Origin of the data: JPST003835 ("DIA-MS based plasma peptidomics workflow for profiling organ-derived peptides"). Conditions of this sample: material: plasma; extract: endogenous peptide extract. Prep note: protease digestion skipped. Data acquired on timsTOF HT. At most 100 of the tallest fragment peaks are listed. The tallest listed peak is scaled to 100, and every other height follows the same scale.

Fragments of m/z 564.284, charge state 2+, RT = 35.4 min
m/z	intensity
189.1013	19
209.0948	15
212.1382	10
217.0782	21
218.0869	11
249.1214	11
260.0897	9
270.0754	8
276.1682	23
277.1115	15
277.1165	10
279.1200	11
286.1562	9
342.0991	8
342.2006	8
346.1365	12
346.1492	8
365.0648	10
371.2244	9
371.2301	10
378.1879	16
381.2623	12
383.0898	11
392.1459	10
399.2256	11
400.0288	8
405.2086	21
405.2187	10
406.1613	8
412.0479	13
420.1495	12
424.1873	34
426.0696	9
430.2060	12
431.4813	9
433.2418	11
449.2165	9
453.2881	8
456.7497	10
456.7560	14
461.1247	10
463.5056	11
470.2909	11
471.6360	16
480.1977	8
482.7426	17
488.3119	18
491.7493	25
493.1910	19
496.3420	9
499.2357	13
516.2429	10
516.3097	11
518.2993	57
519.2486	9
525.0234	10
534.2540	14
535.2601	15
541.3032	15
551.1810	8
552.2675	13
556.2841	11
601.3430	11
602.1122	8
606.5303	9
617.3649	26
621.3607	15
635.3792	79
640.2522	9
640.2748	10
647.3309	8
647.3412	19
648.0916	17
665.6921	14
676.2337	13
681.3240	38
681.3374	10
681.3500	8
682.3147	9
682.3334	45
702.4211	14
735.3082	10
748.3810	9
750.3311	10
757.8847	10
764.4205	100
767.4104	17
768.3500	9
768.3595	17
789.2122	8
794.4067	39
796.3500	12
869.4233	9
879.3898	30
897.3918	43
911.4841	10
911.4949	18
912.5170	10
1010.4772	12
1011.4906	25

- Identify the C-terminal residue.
  V, valine.

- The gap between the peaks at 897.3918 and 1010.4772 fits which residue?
  The separation is 113.0854, consistent with leucine or isoleucine (L/I) at residue mass 113.0841.

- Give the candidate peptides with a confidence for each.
  TDFEFKELV
How sure: 0.99

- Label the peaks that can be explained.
  y(4) at 488.31 | y(5) at 635.38 | y(6) at 764.42 | y(7) at 911.48 | b(2) at 217.08 | b(4) at 493.19 | b(5) at 640.25 | b(6) at 768.36 | b(7) at 897.39 | b(8) at 1010.48 | y(3)-H2O at 342.20 | y(4)-H2O at 470.29 | y(5)-H2O at 617.36 | b(3)-H2O at 346.14 | b(6)-H2O at 750.33 | b(7)-H2O at 879.39 | int. KEL at 371.23 | int. DFE at 392.15 | int. EFK at 405.21 | int. FEF at 424.19 | int. FKEL at 518.30 | int. EFKE at 534.25